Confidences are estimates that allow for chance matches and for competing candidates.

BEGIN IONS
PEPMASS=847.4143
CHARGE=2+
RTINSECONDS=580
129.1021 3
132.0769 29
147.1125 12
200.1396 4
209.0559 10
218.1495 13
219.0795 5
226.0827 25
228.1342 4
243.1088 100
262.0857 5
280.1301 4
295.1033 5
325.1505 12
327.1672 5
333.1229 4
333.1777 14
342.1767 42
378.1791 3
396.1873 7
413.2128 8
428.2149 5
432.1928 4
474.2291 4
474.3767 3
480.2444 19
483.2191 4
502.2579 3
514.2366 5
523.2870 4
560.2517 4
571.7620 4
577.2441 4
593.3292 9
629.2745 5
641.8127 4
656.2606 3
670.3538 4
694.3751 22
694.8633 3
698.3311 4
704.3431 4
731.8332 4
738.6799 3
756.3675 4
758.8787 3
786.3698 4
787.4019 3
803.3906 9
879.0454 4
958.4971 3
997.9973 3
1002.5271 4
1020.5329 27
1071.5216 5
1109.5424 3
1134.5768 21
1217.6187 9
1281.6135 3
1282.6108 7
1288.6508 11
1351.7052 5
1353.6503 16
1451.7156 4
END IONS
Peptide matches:
  NQVAM(ox)NPTQTIFDAK (99%)
Modifications: oxidation on M5; Chemical formula: C72H116N20O25S; Theoretical neutral mass: 1692.8141 Da; Error: -0.0 ppm; Organism: Drosophila melanogaster; Observed mass: 1692.814 Da; Stretches of unproven order: N1-Q2, P7-Q9
Peak assignments: 243.1088 [b2], 342.1767 [b3], 1020.5329 [y9], 226.0827 [b2-NH3], 694.3751 [y6], 1134.5768 [y10], 480.2444 [y4], 333.1777 [y3], 218.1495 [y2], 325.1505 [b3-NH3], 147.1125 [y1], 1288.6508 [y12-CH4SO], 1217.6187 [y11-CH4SO], 593.3292 [y5], 413.2128 [b4], 396.1873 [b4-NH3], 428.2149 [int PTQT], 262.0857 [int M(ox)N], 327.1672 [int PTQ], 219.0795 [int AM(ox)], 1451.7156 [y13], 333.1229 [int AM(ox)N], 200.1396 [y2-H2O], 228.1342 [int QV], 1002.5271 [y9-H2O], 560.2517 [b5], 432.1928 [int VAM(ox)N], 1281.6135 [y11], 129.1021 [y1-H2O], 502.2579 [y9-NH3²⁺]

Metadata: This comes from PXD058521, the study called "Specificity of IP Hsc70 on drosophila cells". The sample material stems from Drosophila melanogaster. Immunoprecipitation with anti-Hsc70-4 or control rabbit IgG, elution in Laemmli buffer, SPE cleanup, on-bead trypsin digestion, nanoLC-MS/MS on a Vanquish Neo LC coupled to an Astral mass spectrometer. Sample conditions: material: cells. enzyme=trypsin. MS2 fragmentation method: HCD.